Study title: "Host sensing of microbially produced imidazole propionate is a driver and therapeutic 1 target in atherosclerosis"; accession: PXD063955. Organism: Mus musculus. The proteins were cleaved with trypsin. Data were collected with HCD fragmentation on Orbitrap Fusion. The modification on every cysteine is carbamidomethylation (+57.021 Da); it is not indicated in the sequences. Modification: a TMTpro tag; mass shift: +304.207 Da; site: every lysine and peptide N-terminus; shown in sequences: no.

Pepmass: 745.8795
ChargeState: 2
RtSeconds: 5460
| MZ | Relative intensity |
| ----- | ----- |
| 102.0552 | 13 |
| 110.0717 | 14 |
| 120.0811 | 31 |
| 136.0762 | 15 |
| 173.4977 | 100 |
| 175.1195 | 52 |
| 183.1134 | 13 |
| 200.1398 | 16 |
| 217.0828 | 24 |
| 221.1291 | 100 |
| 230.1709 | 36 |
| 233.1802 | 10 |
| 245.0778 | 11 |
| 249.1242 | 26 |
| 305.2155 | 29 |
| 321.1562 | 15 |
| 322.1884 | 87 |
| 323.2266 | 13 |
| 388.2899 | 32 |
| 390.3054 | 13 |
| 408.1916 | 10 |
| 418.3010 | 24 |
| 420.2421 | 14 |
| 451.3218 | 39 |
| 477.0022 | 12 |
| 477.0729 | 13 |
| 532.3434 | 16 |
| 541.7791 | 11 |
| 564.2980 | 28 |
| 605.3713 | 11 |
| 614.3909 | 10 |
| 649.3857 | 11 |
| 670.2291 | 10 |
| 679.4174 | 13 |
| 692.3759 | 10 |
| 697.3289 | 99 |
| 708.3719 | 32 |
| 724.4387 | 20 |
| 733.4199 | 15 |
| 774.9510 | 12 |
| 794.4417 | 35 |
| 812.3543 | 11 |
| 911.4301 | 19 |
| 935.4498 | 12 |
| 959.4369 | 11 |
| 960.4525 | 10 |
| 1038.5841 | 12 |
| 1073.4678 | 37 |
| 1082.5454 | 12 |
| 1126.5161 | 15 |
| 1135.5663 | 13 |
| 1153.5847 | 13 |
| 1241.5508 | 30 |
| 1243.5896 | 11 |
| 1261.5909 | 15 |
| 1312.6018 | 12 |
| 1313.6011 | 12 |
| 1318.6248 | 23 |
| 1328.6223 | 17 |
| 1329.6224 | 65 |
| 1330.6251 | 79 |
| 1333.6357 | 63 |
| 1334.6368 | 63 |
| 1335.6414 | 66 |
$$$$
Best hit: INFDSNSAYR, probability 99%
Monoisotopic mass: 1489.7486 Da | Precursor mass error: -2.8 ppm | Explained intensity: 26% | Bond coverage: 7 of 9 | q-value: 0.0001 | Protein match: Succinate--CoA ligase [ADP-forming] subunit beta, mitochondrial (Sucla2, Q9Z2I9) | Protein positions: 275-284 | Protein's organism: Mus musculus
Labelled peaks: 175.1195 y1 | 697.3289 y6 | 812.3543 y7 | 959.4369 y8 | 1073.4678 y9 | 418.3010 b1 | 532.3434 b2 | 679.4174 b3 | 794.4417 b4 | 1082.5454 b7 | 1153.5847 b8 | 321.1562 y2-NH3 | 1135.5663 b8-H2O | 390.3054 a1 | 120.0811 immonium F | 136.0762 immonium Y | 305.2155 tag ion